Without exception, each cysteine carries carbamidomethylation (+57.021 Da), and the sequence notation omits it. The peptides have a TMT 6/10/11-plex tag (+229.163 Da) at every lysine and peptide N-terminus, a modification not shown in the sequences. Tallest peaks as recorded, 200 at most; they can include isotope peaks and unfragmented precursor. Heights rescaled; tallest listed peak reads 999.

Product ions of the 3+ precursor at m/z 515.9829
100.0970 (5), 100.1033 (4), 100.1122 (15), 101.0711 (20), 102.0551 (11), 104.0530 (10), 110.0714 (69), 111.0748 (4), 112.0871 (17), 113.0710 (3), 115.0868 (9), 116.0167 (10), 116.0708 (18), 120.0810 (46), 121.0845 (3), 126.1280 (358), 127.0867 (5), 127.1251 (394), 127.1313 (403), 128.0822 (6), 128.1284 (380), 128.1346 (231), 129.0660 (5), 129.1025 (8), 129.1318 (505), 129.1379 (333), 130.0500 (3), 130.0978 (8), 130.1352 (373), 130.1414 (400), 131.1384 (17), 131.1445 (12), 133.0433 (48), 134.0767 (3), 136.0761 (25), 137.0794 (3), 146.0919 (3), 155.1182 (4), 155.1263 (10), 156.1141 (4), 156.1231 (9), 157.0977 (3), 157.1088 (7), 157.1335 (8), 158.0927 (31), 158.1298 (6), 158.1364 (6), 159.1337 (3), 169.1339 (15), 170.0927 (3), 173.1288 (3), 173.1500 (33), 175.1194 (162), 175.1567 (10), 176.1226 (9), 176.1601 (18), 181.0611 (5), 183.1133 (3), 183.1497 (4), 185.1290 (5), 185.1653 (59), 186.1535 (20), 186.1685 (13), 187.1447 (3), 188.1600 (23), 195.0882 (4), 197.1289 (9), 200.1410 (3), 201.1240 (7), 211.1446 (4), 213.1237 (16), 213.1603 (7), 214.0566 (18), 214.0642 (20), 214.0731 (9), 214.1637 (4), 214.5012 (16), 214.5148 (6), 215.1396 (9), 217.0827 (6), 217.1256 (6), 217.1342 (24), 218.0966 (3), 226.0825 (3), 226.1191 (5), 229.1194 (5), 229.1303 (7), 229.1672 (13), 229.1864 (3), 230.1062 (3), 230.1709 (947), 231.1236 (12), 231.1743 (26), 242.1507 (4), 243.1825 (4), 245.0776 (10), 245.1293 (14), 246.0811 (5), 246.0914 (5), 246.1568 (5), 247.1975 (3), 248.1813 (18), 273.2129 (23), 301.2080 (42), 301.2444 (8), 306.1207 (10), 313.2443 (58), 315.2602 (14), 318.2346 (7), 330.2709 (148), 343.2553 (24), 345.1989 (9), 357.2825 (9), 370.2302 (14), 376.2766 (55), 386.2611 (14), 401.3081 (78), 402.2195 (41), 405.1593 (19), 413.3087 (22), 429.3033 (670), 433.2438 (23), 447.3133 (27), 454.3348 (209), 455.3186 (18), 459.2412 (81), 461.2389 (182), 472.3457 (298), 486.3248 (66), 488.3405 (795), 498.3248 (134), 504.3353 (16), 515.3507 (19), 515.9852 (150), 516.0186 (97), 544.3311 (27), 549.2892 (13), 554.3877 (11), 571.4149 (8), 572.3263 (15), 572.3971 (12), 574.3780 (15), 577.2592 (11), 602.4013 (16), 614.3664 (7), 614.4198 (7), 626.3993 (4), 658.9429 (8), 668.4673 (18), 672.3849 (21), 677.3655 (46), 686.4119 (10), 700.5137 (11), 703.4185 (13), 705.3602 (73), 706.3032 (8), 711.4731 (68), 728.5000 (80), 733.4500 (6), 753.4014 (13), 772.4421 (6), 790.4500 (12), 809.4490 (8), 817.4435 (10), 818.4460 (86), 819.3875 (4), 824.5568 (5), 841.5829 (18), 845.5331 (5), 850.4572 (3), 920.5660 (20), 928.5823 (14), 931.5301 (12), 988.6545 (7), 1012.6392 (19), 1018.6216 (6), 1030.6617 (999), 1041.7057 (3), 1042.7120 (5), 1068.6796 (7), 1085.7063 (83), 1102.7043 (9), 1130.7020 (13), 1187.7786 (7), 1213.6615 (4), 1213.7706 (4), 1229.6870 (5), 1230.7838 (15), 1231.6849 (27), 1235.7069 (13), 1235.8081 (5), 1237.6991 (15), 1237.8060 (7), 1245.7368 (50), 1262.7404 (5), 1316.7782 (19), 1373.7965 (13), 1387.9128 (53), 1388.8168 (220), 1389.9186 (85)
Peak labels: 175.1194 = y1 +R; 728.5000 = y4 +PVK; 841.5829 = y5 +L; 988.6545 = y6 +F; 1085.7063 = y7 +P; 1245.7368 = y8 +C; 301.2080 = b1 +A; 461.2389 = b2 +C; 705.3602 = b4 +PF; 818.4460 = b5 +L; 686.4119 = b8(2+) +PVK; 157.1088 = y1-H2O; 158.0927 = y1-NH3; 614.4198 = y3-NH3; 711.4731 = y4-NH3; 824.5568 = y5-NH3; 1068.6796 = y7-NH3; 273.2129 = a1; 433.2438 = a2; 677.3655 = a4; 790.4500 = a5; 515.9852 = p(3+); 112.0871 = immonium R-NH3; 120.0810 = immonium F; 133.0433 = immonium C(cam); 230.1709 = intact tag; 126.1280 = reporter; 127.1251 = reporter; 127.1313 = reporter; 128.1284 = reporter; 128.1346 = reporter; 129.1318 = reporter; 129.1379 = reporter; 130.1352 = reporter; 130.1414 = reporter; 131.1384 = reporter; 131.1445 = reporter; 121.0845 = immonium F M+1; 176.1226 = y1 M+1; 231.1743 = intact tag M+1
Match: ACPFLPVKR (confidence 90%)
Modified residues: only the fixed ones | Formula: C66[13C]8H122N16[15N]2O15S | Calculated mass: 1544.9267 Da | Error: +0.1 ppm | Explained intensity: 50% | Taxon: Homo sapiens | Measured neutral mass: 1544.927 Da | Order taken from the database: P6-K8

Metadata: Species of origin: Homo sapiens. The proteins were cleaved with trypsin. Instrument of acquisition: Q Exactive HF-X. Fragment peaks have been charge-reduced to 1+ wherever their charge could be determined.